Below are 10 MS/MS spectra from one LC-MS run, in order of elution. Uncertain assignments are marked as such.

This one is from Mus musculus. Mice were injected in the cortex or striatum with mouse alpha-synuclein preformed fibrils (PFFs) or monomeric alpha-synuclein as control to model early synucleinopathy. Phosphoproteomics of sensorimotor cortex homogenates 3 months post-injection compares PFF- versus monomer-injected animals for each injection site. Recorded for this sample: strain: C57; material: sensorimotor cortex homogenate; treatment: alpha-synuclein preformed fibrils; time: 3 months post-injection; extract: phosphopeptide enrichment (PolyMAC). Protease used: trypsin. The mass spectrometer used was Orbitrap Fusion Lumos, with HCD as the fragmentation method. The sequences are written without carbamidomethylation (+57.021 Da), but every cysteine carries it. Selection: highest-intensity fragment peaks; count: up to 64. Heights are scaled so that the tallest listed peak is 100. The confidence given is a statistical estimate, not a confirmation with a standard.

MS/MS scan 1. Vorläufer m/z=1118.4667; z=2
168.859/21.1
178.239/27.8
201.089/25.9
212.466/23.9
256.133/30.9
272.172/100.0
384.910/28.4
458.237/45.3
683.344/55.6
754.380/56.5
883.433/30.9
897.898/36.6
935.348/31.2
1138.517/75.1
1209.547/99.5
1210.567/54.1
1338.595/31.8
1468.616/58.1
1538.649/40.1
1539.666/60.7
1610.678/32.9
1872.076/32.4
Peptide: GAASGPSAAEEAGS[+79.9663]EEAGPAGEPR selected as M+1
Confidence in the match: strong, 90%
Peak labels:
| m/z | ion |
|---|---|
| 201.089 | internal AE |
| 272.172 | y2+ |
| 458.237 | y4+ |
| 683.344 | y7+ |
| 754.380 | y8+ |
| 883.433 | y9+ |
| 1138.517 | y12-H3PO4+ |
| 1209.547 | y13-H3PO4+ |
| 1338.595 | y14-H3PO4+ |
| 1538.649 | y16-H3PO4+ |

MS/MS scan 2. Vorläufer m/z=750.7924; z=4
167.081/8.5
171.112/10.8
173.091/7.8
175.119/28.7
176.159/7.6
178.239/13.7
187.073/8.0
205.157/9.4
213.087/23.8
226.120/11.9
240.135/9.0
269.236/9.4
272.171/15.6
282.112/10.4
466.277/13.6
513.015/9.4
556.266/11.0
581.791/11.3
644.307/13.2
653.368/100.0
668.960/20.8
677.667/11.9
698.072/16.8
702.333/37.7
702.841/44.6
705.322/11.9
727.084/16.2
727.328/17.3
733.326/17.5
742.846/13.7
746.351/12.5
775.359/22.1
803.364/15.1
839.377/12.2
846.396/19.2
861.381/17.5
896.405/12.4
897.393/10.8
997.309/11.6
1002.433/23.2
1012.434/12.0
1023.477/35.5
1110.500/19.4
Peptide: GLN[+0.9840]GCDS[+79.9663]PDPDADDSVGHSPESEDKYR
Confidence in the match: strong, 85%
Peak labels:
| m/z | ion |
|---|---|
| 171.112 | b2+ |
| 175.119 | y1+ |
| 466.277 | y3+ |
| 702.333 | y12++ |
| 702.841 | y12++ iso1 |
| 803.364 | y14++ |
| 896.405 | y16++ |
| 997.309 | b9+ |
| 1002.433 | y18++ |
| 1023.477 | y8+ |
| 1110.500 | y9+ |

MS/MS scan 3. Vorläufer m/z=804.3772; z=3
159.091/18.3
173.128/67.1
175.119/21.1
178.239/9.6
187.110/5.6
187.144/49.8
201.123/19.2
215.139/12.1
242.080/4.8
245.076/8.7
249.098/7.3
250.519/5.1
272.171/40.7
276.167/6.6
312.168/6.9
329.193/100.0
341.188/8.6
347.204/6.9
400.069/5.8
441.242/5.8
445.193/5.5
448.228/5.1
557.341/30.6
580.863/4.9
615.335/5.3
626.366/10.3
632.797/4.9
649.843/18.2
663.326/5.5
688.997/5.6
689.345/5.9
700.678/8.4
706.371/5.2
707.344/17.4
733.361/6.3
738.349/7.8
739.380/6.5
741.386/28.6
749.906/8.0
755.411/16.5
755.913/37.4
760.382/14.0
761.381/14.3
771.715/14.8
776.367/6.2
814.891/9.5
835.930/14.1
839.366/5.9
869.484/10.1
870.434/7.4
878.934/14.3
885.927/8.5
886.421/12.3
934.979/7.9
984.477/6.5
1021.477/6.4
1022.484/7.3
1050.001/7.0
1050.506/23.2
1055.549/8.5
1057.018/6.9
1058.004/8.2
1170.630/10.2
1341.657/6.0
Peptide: TVEDLKNNESQWKDS[+79.9663]PLATR
Confidence in the match: strong, 90%
Peak labels:
| m/z | ion |
|---|---|
| 159.091 | Imm-W |
| 173.128 | a2+ |
| 175.119 | y1+ |
| 201.123 | b2+ |
| 245.076 | internal ED |
| 276.167 | y2+ |
| 329.193 | y3-H2O+ |
| 347.204 | y3+ |
| 445.193 | b4+ |
| 557.341 | y5+ |
| 626.366 | y6-H3PO4+ |
| 741.386 | y7-H3PO4+ |
| 771.715 | parent-H3PO4+++ |
| 839.366 | y7+ |
| 869.484 | y8-H3PO4+ |
| 934.979 | y16-H3PO4++ |
| 1057.018 | y18-H3PO4++ |

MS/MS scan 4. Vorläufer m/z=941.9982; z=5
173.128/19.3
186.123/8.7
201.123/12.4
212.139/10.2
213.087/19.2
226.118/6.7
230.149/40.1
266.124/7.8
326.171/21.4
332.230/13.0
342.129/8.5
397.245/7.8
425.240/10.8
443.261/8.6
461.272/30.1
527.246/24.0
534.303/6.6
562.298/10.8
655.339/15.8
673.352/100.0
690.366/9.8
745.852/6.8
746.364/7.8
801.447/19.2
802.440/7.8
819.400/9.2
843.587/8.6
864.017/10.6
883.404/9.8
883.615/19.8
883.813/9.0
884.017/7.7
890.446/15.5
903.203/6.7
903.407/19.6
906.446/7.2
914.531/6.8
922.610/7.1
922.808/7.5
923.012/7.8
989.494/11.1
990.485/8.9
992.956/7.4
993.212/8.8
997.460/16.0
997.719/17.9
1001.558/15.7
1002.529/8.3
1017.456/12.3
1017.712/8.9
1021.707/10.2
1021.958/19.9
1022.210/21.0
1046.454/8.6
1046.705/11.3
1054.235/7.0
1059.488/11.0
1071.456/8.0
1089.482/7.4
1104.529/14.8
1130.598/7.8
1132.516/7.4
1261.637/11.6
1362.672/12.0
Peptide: VTKPDLVHQEAVDKEES[+79.9663]YES[+79.9663]S[+79.9663]GEHES[+79.9663]LTMESLKPDEGKK
Confidence in the match: very weak, 15%
Close rivals: VTKPDLVHQEAVDKEES[+79.9663]Y[+79.9663]ES[+79.9663]SGEHES[+79.9663]LTMESLKPDEGKK [very weak, 10%]; VTKPDLVHQEAVDKEES[+79.9663]Y[+79.9663]ESS[+79.9663]GEHES[+79.9663]LTMESLKPDEGKK [very weak, 10%]; VTKPDLVHQEAVDKEESY[+79.9663]ES[+79.9663]S[+79.9663]GEHES[+79.9663]LTMESLKPDEGKK [very weak, 10%]
Positional isomers that this scan does not fully resolve.
Peak labels for the first candidate:
| m/z | ion |
|---|---|
| 173.128 | a2+ |
| 201.123 | b2+ |
| 326.171 | internal PDL |
| 332.230 | y3+ |
| 342.129 | internal PDE |
| 425.240 | internal PDLV |
| 443.261 | y4-H2O+ |
| 461.272 | y4+ |
| 527.246 | internal PDEGK |
| 562.298 | internal PDLVH |
| 655.339 | y6-H2O+ |
| 673.352 | y6+ |
| 801.447 | y7+ |
| 914.531 | y8+ |
| 1001.558 | y9+ |
| 1130.598 | y10+ |
| 1261.637 | y11+ |
| 1362.672 | y12+ |

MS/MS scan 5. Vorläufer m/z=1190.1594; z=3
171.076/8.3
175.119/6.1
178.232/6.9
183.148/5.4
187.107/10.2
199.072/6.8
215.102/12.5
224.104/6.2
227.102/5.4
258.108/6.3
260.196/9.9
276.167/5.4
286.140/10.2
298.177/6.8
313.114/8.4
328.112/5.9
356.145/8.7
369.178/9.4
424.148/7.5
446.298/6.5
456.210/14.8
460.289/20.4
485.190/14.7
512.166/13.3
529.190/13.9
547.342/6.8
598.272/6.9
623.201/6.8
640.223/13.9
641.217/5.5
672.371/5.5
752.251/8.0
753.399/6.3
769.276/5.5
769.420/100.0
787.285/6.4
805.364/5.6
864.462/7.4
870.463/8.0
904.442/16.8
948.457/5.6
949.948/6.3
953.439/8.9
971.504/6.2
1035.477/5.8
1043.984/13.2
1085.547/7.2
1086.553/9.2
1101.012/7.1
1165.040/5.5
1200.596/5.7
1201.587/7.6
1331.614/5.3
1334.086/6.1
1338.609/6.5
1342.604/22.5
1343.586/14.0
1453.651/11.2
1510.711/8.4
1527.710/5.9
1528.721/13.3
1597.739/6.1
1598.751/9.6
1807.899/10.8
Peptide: ESESDQEPEEEIGMT[+79.9663]SEKN[+0.9840]DETESTETSVLK
Confidence in the match: very weak, 15%
Close rivals: ESESDQEPEEEIGMTS[+79.9663]EKNDETESTETSVLK selected as M+1 [very weak, 15%]; ES[+79.9663]ESDQEPEEEIGMTSEKNDETESTETSVLK selected as M+1 [very weak, 10%]; ESES[+79.9663]DQEPEEEIGMTSEKNDETESTETSVLK selected as M+1 [very weak, 10%]
Peak labels for the first candidate:
| m/z | ion |
|---|---|
| 199.072 | b2-H2O+ |
| 260.196 | y2+ |
| 328.112 | b3-H2O+ |
| 446.298 | y4+ |
| 547.342 | y5+ |
| 864.462 | y8+ |
| 1338.609 | y12+ |
| 1453.651 | y13+ |

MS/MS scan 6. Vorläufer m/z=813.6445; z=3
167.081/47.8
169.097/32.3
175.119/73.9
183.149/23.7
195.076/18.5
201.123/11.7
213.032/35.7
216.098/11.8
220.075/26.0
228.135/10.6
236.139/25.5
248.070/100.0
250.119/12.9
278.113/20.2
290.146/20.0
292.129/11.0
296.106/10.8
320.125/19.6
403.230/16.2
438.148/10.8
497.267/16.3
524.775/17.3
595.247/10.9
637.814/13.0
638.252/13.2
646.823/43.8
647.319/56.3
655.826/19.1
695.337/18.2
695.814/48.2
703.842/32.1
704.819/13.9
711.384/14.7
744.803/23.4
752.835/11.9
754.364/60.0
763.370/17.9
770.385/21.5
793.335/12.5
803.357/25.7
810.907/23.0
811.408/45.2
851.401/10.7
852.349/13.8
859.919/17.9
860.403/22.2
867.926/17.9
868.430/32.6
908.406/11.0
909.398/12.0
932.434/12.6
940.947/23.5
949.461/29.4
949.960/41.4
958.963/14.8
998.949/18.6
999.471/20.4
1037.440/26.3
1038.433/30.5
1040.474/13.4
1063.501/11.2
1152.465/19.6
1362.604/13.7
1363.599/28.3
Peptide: SCYNLTNPSDS[+79.9663]GRGS[+79.9663]S[+79.9663]LLDR
Confidence in the match: weak, 40%
Close rivals: SCYNLT[+79.9663]NPS[+79.9663]DSGRGS[+79.9663]SLLDR [very weak, 5%]; SCYNLT[+79.9663]NPS[+79.9663]DSGRGSS[+79.9663]LLDR [very weak, 5%]; SCYNLTNPS[+79.9663]DSGRGS[+79.9663]S[+79.9663]LLDR [very weak, 5%]
Positional isomers that this scan does not fully resolve.
Peak labels for the first candidate:
| m/z | ion |
|---|---|
| 175.119 | y1+ |
| 220.075 | a2+ |
| 248.070 | b2+ |
| 290.146 | y2+ |
| 403.230 | y3+ |
| 438.148 | internal CYN |
| 595.247 | y10-H3PO4++ |
| 638.252 | b5+ |
| 744.803 | y13-H3PO4++ |
| 852.349 | y15-H3PO4++ |
| 1037.440 | b9+ |
| 1152.465 | b10+ |

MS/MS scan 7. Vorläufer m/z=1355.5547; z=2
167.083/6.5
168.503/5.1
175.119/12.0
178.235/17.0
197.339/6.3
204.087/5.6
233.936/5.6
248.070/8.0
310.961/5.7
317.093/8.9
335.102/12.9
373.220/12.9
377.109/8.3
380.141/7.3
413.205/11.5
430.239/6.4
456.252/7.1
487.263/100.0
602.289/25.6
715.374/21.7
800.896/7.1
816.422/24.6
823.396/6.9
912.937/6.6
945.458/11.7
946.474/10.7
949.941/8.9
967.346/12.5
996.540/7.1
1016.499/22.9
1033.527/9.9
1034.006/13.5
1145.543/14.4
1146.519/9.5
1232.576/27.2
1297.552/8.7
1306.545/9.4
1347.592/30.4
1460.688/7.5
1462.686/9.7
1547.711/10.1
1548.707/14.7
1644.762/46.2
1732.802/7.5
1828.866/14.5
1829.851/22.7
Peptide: SSCSEYS[+79.9663]PSPSLDSEAETLDGGPTR selected as M+1
Confidence in the match: moderate, 65%
Close rivals: SSCS[+79.9663]EYSPSPSLDSEAETLDGGPTR selected as M+1 [very weak, 25%]; SSCSEYSPS[+79.9663]PSLDSEAETLDGGPTR selected as M+1 [very weak, 5%]
Positional isomers that this scan does not fully resolve.
Peak labels for the first candidate:
| m/z | ion |
|---|---|
| 175.119 | y1+ |
| 248.070 | internal SC |
| 317.093 | b3-H2O+ |
| 335.102 | b3+ |
| 373.220 | y3+ |
| 413.205 | internal PSLD |
| 430.239 | y4+ |
| 487.263 | y5+ |
| 602.289 | y6+ |
| 715.374 | y7+ |
| 816.422 | y8+ |
| 945.458 | y9+ |
| 967.346 | b9-H3PO4+ |
| 1016.499 | y10+ |
| 1145.543 | y11+ |
| 1232.576 | y12+ |
| 1347.592 | y13+ |
| 1460.688 | y14+ |
| 1547.711 | y15+ |
| 1548.707 | y15+ iso1 |
| 1644.762 | y16+ |
| 1828.866 | y18+ |

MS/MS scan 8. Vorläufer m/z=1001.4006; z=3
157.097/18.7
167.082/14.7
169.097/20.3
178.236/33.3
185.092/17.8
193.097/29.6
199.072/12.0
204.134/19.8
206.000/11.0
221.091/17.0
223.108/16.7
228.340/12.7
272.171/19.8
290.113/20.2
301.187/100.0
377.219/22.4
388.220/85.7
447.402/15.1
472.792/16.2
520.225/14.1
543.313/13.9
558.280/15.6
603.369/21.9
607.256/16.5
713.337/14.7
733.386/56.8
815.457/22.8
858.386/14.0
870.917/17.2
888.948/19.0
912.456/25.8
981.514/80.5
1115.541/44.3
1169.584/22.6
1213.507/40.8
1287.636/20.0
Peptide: GYS[+79.9663]YFTGSSPPLS[+79.9663]PSTPS[+79.9663]ESPTFSPGK
Confidence in the match: very weak, 25%
Close rivals: GYS[+79.9663]YFTGSS[+79.9663]PPLSPSTPS[+79.9663]ESPTFSPGK [very weak, 20%]; GYS[+79.9663]Y[+79.9663]FTGSSPPLSPSTPSES[+79.9663]PTFSPGK [very weak, 10%]; GYSY[+79.9663]FTGSSPPLS[+79.9663]PSTPS[+79.9663]ESPTFSPGK [very weak, 5%]
Positional isomers that this scan does not fully resolve.
Peak labels for the first candidate:
| m/z | ion |
|---|---|
| 157.097 | internal SP-CO |
| 167.082 | internal SP-H2O |
| 185.092 | internal SP |
| 193.097 | a2+ |
| 204.134 | y2+ |
| 221.091 | b2+ |
| 290.113 | b3-H3PO4+ |
| 301.187 | y3+ |
| 388.220 | y4+ |
| 558.280 | y11-H3PO4++ |
| 607.256 | y11++ |
| 733.386 | y7+ |
| 1115.541 | y11-H3PO4+ |
| 1213.507 | y11+ |

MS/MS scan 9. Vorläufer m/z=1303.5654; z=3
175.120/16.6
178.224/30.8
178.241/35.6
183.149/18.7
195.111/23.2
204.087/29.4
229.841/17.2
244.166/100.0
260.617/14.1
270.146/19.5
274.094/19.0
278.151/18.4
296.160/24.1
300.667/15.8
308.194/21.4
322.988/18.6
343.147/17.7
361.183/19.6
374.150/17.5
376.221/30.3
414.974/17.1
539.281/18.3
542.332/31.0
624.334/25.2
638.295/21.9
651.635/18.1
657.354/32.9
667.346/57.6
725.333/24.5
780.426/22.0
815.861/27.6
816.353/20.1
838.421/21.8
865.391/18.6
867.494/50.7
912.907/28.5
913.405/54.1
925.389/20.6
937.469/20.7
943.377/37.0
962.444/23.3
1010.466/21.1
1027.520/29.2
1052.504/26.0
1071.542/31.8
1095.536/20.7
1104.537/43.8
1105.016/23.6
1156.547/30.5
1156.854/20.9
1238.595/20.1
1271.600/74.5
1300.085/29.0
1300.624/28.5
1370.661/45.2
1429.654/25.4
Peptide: NMQPTESADS[+79.9663]LVEYGEGDQSIFNEDGSFIGAYTGAK selected as M+1
Confidence in the match: very weak, 15%
Close rivals: NMQPTES[+79.9663]ADSLVEYGEGDQSIFNEDGSFIGAYTGAK selected as M+1 [very weak, 15%]; NMQPTESADSLVEY[+79.9663]GEGDQSIFNEDGSFIGAYTGAK selected as M+1 [very weak, 10%]; NMQPT[+79.9663]ESADSLVEYGEGDQSIFNEDGSFIGAYTGAK selected as M+1 [very weak, 10%]
Positional isomers that this scan does not fully resolve.
Peak labels for the first candidate:
| m/z | ion |
|---|---|
| 270.146 | y5++ |
| 374.150 | b3+ |
| 376.221 | y4+ |
| 539.281 | y5+ |
| 667.346 | y7+ |
| 780.426 | y8+ |
| 1010.466 | y19++ |
| 1071.542 | y11+ |
| 1429.654 | y14+ |

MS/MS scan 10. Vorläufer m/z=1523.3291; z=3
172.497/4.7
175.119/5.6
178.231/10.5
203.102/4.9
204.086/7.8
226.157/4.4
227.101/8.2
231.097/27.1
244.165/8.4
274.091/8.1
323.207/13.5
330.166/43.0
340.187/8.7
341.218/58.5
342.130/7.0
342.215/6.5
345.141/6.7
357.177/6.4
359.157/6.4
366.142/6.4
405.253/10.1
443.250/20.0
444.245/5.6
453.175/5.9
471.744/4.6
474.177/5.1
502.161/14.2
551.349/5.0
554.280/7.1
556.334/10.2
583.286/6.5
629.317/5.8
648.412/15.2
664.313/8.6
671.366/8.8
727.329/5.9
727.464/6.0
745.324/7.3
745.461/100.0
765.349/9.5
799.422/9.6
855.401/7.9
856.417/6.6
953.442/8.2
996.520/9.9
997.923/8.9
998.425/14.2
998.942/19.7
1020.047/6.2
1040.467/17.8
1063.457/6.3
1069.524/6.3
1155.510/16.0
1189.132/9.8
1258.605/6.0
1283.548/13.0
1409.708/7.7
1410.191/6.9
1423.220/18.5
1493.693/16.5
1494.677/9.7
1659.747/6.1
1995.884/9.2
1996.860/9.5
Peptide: EIAS[+79.9663]PSS[+79.9663]PVKVEVTITDQALESMPEDCPIQDSSTTMQTER selected as M+1
Confidence in the match: very weak, 30%
Close rivals: EIAS[+79.9663]PSSPVKVEVT[+79.9663]ITDQALESMPEDCPIQDSSTTMQTER selected as M+1 [very weak, 10%]; EIAS[+79.9663]PSSPVKVEVTITDQALES[+79.9663]MPEDCPIQDSSTTMQTER selected as M+1 [very weak, 10%]; EIAS[+79.9663]PS[+79.9663]SPVKVEVTITDQALESMPEDCPIQDSSTTMQTER selected as M+1 [very weak, 10%]
Positional isomers that this scan does not fully resolve.
Peak labels for the first candidate:
| m/z | ion |
|---|---|
| 175.119 | y1+ |
| 664.313 | y5+ |
| 765.349 | y6+ |
| 953.442 | y8+ |
| 997.923 | y17++ |
| 998.425 | y17++ iso1 |
| 1040.467 | y9+ |
| 1063.457 | y18++ |
| 1155.510 | y10+ |
| 1283.548 | y11+ |
| 1493.693 | y13+ |